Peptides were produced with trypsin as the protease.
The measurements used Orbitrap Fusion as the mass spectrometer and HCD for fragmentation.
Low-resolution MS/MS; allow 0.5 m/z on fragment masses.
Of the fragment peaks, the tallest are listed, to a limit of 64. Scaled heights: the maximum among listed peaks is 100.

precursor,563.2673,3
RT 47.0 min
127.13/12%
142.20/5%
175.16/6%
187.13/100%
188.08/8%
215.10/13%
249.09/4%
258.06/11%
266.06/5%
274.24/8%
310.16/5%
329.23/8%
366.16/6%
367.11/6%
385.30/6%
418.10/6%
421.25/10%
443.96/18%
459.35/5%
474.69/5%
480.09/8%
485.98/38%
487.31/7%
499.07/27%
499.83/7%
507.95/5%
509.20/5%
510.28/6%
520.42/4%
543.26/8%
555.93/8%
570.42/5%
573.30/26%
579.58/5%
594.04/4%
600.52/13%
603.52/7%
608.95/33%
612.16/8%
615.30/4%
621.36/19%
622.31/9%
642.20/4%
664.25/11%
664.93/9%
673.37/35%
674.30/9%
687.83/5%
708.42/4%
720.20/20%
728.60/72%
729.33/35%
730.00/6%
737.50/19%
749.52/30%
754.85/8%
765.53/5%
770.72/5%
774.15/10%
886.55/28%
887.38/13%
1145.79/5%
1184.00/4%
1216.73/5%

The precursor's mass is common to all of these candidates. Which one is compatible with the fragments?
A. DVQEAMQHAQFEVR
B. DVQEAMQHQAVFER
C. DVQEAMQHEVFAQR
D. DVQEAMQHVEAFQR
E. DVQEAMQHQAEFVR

DVQEAMQHQAEFVR, candidate E.

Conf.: 99%
Peaks accounted for:
mz,ion
175.16,y1
274.24,y2
421.25,y3
621.36,y5
749.52,y6
886.55,y7
443.96,y7^2
507.95,y8^2
573.30,y9^2
1216.73,y10
608.95,y10^2
673.37,y11^2
737.50,y12^2
215.10,b2
543.26,b5
664.25,y11-H2O^2
728.60,y12-H2O^2
187.13,a2
622.31,y5+i
887.38,y7+i